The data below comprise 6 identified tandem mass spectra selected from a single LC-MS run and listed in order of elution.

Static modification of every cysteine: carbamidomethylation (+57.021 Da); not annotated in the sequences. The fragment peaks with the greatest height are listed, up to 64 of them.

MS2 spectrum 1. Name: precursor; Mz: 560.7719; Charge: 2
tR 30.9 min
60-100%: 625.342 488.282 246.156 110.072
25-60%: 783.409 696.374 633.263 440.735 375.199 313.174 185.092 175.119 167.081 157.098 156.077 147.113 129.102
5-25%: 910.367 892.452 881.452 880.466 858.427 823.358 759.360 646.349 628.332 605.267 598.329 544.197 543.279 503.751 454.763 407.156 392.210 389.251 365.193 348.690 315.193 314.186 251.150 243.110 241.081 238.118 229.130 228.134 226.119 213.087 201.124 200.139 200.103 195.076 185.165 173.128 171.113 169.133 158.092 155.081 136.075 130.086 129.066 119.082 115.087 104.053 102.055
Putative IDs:
- [-17.0265]-QEPSAHLEAR (confident, 99%)
Formula: C47H73N15O17
Taxon: Homo sapiens
Residues whose order the peaks leave open: Q1-E2
Fragment matches: y2 at 246.156; y5 at 625.342; y4 at 488.282; H immonium at 110.072; y5^2 at 313.174; y8^2 at 440.735; y7 at 783.409; y1 at 175.119; y3 at 375.199; int(PS-18) at 167.081; y6 at 696.374; int(PS-28) at 157.098; int(PS) at 185.092; b6 at 633.263; b4-18 at 407.156; a2 at 213.087; y8 at 880.466; y6^2 at 348.690; a6 at 605.267; y7^2 at 392.210; E immonium at 102.055; y1-17 at 158.092; int(HL) at 251.150; y2-17 at 229.130; b2 at 241.081

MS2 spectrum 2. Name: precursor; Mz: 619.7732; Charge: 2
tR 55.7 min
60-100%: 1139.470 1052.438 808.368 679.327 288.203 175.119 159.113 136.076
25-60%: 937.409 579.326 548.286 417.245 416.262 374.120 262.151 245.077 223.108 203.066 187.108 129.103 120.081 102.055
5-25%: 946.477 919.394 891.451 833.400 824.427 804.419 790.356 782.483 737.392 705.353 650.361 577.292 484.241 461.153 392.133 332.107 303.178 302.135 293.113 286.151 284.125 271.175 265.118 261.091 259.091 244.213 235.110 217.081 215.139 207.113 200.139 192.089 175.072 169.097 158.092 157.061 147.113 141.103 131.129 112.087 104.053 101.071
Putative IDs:
- VSDEEMMELR (confident, 99%)
Formula: C49H83N13O20S2
Taxon: Homo sapiens
Residues whose order the peaks leave open: none
Fragment matches: y1 at 175.119; y2 at 288.203; y5 at 679.327; a2 at 159.113; y9 at 1139.470; y6 at 808.368; y8 at 1052.438; y4 at 548.286; y7 at 937.409; b2 at 187.108; int(DE) at 245.077; int(SD) at 203.066; y3 at 417.245; E immonium at 102.055; int(DEE) at 374.120; int(DE-28) at 217.081; y1-17 at 158.092; b3-18 at 284.125; int(SDE) at 332.107; int(EM) at 261.091; int(SD-28) at 175.072; int(EE) at 259.091; y7-18 at 919.394; y6-18 at 790.356; b2-18 at 169.097; M immonium at 104.053; y2-17 at 271.175; R-17 immonium at 112.087; int(SDEE) at 461.153; b3 at 302.135; int(EMM) at 392.133

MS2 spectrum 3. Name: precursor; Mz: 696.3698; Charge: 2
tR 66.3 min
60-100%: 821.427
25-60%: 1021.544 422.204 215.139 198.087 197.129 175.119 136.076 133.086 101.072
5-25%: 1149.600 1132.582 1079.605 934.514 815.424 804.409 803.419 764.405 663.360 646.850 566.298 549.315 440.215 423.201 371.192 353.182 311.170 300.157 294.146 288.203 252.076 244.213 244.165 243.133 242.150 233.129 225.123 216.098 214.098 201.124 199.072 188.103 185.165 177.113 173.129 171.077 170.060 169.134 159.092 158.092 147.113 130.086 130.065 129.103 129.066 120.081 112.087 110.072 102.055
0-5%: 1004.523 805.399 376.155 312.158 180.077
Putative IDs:
- ELQSIGTNNFLR (confident, 99%)
Formula: C60H98N18O20
Taxon: Homo sapiens
Residues whose order the peaks leave open: E1-L2, N9-F10
Fragment matches: y7 at 821.427; y1 at 175.119; a2 at 215.139; Q immonium at 101.072; y9 at 1021.544; int(QS-18) at 198.087; b2-18 at 225.123; y8 at 934.514; b3-18 at 353.182; F immonium at 120.081; b4-18 at 440.215; y6 at 764.405; y5 at 663.360; b2 at 243.133; int(QS) at 216.098; int(LQ) at 242.150; a1 at 102.055; y10 at 1149.600; y1-17 at 158.092; int(SI-28) at 173.129; y7-18 at 803.419; y2 at 288.203; int(SI) at 201.124; y10-18^2 at 566.298; y10-17 at 1132.582; R-17 immonium at 112.087; int(QS-28) at 188.103; y4 at 549.315; b3 at 371.192; y9-17 at 1004.523

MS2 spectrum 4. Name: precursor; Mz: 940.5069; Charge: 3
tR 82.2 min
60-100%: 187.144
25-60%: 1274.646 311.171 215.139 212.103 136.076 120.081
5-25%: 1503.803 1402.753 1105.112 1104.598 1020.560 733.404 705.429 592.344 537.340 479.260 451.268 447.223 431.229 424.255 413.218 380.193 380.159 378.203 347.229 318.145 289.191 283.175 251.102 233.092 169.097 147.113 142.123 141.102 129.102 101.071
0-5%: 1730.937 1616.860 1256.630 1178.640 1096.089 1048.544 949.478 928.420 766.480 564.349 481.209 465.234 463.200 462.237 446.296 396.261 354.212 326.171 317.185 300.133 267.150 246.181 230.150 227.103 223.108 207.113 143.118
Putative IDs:
- TIYSFPAPNVILTKPEVSEGTEVTVK (confident, 99%)
Formula: C129H207N29O41
Taxon: Homo sapiens
Residues whose order the peaks leave open: T1-I2, P6-A7, P8-I11, P15-E16, S18-E19, G20-E22
Fragment matches: a2 at 187.144; b2 at 215.139; int(PNV) at 311.171; Y immonium at 136.076; F immonium at 120.081; int(PN) at 212.103; y12 at 1274.646; int(PNVI) at 424.255; int(PAPNV) at 479.260; y1-18 at 129.102; int(PAPNVI) at 592.344; b4-18 at 447.223; int(YS) at 251.102; y3 at 347.229; y19^2 at 1020.560; int(FPAP) at 413.218; int(PNVIL) at 537.340; y1 at 147.113; y14 at 1503.803; int(PA) at 169.097; y13 at 1402.753; y21^2 at 1104.598; int(PA-28) at 141.102; b3 at 378.203; int(YS-18) at 233.092; int(PAPN) at 380.193; y7 at 733.404; y9 at 949.478; int(YS-28) at 223.108; y15 at 1616.860; b4 at 465.234; y4 at 446.296; y2 at 246.181; y10 at 1048.544; y12-18 at 1256.630; int(TK) at 230.150; int(PE) at 227.103; int(PEV) at 326.171; y21-17^2 at 1096.089

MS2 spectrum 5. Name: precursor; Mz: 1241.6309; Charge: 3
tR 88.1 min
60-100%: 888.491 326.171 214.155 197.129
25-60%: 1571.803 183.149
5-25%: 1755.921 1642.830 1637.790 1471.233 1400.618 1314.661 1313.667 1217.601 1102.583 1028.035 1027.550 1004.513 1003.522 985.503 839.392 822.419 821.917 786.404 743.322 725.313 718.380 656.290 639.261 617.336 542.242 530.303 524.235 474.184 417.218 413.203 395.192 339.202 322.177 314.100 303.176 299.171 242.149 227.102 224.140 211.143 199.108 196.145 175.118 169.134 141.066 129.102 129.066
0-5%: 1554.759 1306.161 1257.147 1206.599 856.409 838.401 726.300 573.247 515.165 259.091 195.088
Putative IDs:
- QLPLDSENSINTEEVINAIAPEKDVDGLTSINAGR (confident, 99%)
Formula: C157H260N44O60
Residues whose order the peaks leave open: Q1-L2, L4-I10, N11-V15, I16-A18, P21-K23, G27-L28, A33-G34
Fragment matches: int(PLD) at 326.171; a2 at 214.155; y9 at 888.491; int(LP-28) at 183.149; y15 at 1571.803; y16 at 1642.830; y10 at 1003.522; int(PLDSEN) at 656.290; b2 at 242.149; y15^2 at 786.404; int(LP) at 211.143; y7 at 718.380; y11 at 1102.583; y6 at 617.336; b3-17 at 322.177; y16^2 13C at 822.419; b2-18 at 224.140; int(PLDS) at 413.203; b3 at 339.202; y16^2 at 821.917; y12 at 1217.601; int(AG) at 129.066; int(PLDSE) at 542.242; y4 at 417.218; int(INA) at 299.171; y5 at 530.303; int(NTEE) at 474.184; y25^2 at 1313.667; y1 at 175.118; y17 at 1755.921; y20^2 at 1027.550; int(PE) at 227.102; y3 at 303.176; y10-18 at 985.503; int(PE-28) at 199.108; int(EE) at 259.091; y15-17 at 1554.759

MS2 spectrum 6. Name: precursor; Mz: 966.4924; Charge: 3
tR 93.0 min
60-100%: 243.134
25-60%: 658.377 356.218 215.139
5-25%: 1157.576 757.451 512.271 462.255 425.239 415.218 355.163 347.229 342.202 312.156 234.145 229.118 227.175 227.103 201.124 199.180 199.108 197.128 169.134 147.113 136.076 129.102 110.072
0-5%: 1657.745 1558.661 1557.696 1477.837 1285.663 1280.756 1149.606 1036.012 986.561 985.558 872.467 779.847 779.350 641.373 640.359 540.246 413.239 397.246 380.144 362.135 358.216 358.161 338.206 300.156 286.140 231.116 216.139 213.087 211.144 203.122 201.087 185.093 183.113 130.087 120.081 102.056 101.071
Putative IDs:
- LELLDPEQNANFLDHYLDVPVDLSK (confident, 99%)
Formula: C131H201N31O43
Taxon: Homo sapiens
Residues whose order the peaks leave open: L1-E2, L4-D5, P6-Y16, P20-V21
Fragment matches: b2 at 243.134; a2 at 215.139; y6 at 658.377; b3 at 356.218; int(LLD) at 342.202; int(DVP) at 312.156; int(LL-28) at 199.180; int(LL) at 227.175; y2 at 234.145; int(VP) at 197.128; int(VP-28) at 169.134; y3 at 347.229; y7 at 757.451; y4 at 462.255; y1-18 at 129.102; int(PEQ) at 355.163; int(PE) at 227.103; int(LD) at 229.118; int(VDLS) at 415.218; Y immonium at 136.076; int(PE-28) at 199.108; int(LDVP) at 425.239; y20^2 at 1157.576; int(LS) at 201.124; y1 at 147.113; int(PVDLS) at 512.271; H immonium at 110.072; F immonium at 120.081; E immonium at 102.056; y8 at 872.467; Q immonium at 101.071; int(DP-28) at 185.093; int(DP) at 213.087; y18-17^2 at 1036.012; y9 13C at 986.561; y9 at 985.558; y1-17 at 130.087; int(LS-18) at 183.113; b3-18 at 338.206

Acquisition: organism=Homo sapiens. Sample conditions: material: primary macrophages; treatment: uninfected; time: 6 h; extract: phosphopeptide enrichment (iron affinity); method: Q Exactive positive DDA top10 HCD, 110 min gradient. Acquired with HCD fragmentation.